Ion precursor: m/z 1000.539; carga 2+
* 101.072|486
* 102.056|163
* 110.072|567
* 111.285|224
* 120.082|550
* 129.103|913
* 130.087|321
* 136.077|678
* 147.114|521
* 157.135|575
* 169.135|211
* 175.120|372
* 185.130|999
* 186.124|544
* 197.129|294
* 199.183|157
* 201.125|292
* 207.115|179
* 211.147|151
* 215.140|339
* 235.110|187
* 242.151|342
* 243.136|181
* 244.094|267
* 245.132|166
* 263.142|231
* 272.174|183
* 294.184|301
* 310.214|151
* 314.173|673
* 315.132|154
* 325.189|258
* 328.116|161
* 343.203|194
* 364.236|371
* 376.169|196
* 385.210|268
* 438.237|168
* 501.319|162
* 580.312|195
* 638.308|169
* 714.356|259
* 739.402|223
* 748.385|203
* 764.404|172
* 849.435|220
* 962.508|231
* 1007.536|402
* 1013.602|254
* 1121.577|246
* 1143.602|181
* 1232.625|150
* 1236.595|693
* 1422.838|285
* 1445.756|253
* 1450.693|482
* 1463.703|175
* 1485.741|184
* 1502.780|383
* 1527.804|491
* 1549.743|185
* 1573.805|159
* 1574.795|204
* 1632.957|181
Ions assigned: 185.130 is b2 | 129.103 is y1-H2O | 314.173 is b3 | 157.135 is a2 | 120.082 is F immonium | 147.114 is y1 | 101.072 is Q immonium | 1007.536 is y8 | 1502.780 is y13 | 242.151 is internal-IAG | 130.087 is y1-NH3 | 294.184 is y2 | 714.356 is internal-PNNFLQ | 325.189 is internal-PVQ | 1445.756 is y12 | 1121.577 is y9 | 1485.741 is y13-NH3 | 102.056 is E immonium | 1573.805 is y14 | 1232.625 is y10-NH3
Sequence: ALEIAGPVQNPNNFLQFK
Confidence in the match: very high
Monoisotopic mass: 1999.0527 Da | Matched intensity: 41% | Backbone bonds with an ion: 9 of 17 | Protein match: U4/U6-U5 snRNP complex subunit (PRP8, Q5A322) | Position in protein: 1137-1154 | Observed mass: 1999.063 Da | Residues whose order the peaks leave open: A1-L2, P7-Q9, P11-Q16

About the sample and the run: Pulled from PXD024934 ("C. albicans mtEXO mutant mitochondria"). Sample: Candida albicans. Recorded for this sample: material: isolated mitochondria; extract: FASP trypsin digest. The peptides result from digestion with trypsin. Fragmentation: HCD; instrument: LTQ Orbitrap Elite.